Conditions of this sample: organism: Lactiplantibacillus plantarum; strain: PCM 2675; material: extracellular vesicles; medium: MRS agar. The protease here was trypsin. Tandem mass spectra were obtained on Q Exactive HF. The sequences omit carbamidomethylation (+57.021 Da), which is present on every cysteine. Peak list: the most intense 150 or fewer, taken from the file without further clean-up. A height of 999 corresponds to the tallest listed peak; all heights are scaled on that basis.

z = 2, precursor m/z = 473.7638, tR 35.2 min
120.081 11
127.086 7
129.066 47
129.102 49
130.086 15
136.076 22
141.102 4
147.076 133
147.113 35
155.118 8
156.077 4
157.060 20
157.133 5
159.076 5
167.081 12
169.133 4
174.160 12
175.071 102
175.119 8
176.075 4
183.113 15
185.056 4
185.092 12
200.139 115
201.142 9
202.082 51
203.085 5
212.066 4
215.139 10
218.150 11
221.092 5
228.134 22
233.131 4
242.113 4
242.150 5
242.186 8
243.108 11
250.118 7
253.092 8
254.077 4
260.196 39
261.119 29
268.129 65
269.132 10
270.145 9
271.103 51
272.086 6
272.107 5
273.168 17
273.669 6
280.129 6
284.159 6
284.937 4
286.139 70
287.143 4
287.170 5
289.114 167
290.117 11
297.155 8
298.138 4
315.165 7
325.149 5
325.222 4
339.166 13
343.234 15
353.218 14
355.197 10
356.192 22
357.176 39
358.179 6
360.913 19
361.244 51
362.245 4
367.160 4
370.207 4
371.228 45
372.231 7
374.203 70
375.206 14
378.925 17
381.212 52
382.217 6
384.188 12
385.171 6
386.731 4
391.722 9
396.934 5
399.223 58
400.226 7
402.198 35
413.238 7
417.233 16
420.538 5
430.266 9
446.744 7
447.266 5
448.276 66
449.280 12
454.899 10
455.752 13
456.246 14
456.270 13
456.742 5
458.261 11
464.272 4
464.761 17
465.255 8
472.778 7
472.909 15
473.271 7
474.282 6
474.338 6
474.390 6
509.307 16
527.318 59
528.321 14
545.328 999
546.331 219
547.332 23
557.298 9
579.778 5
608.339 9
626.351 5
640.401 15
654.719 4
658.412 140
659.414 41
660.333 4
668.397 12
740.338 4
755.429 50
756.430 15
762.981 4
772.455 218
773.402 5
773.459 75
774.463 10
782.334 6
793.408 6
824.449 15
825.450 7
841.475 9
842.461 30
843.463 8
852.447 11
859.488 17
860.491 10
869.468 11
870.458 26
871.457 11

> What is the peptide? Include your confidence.
SSNIPSTLK
P(correct): 99%

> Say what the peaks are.
  545.328 y5
  546.331 y5+i
  772.455 y7
  289.114 b3
  658.412 y6
  147.076 a2
  200.139 int(NI-CO)
  175.071 b2
  773.459 y7+i
  374.203 a4
  286.139 int(PST)
  448.276 y4
  268.129 int(PST-H2O)
  527.318 y5-H2O
  399.223 int(IPST)
  361.244 y3
  202.082 int(SN)
  271.103 b3-H2O
  755.429 y7-NH3
  129.102 y1-H2O
  659.414 y6+i
  260.196 y2
  402.198 b4
  147.113 y1
  842.461 y8-NH3
  261.119 a3
  547.332 y5+2i
  228.134 int(NI)
  157.060 b2-H2O
  273.168 y5²⁺
  859.488 y8
  464.761 p-H2O²⁺
  640.401 y6-H2O
  756.430 y7-NH3+i
  343.234 y3-H2O
  130.086 y1-NH3
  528.321 y5-H2O+i
  375.206 a4+i
  449.280 y4+i
  384.188 b4-H2O
  167.081 int(PS-H2O)
  185.092 int(PS)
  290.117 b3+i
  215.139 int(TL)
  269.132 int(PST-H2O)+i
  774.463 y7+2i
  860.491 y8+i
  201.142 int(NI-CO)+i
  430.266 y4-H2O
  841.475 y8-H2O
  843.463 y8-NH3+i
  297.155 int(SNI-H2O)
  465.255 p-NH3²⁺
  242.186 y2-H2O
  315.165 int(SNI)
  400.226 int(IPST)+i
  272.086 b3-NH3
  273.669 y5²⁺+i
  385.171 b4-NH3
  203.085 int(SN)+i
  272.107 b3-H2O+i
  176.075 b2+i
  386.731 y7²⁺
  362.245 y3+i
  287.143 int(PST)+i

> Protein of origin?
Multimodular transpeptidase-transglycosylase (mrcA, A0A0G9FBS7, Lactiplantibacillus plantarum), residues 92 to 100 (other genes whose proteins hold it: 2).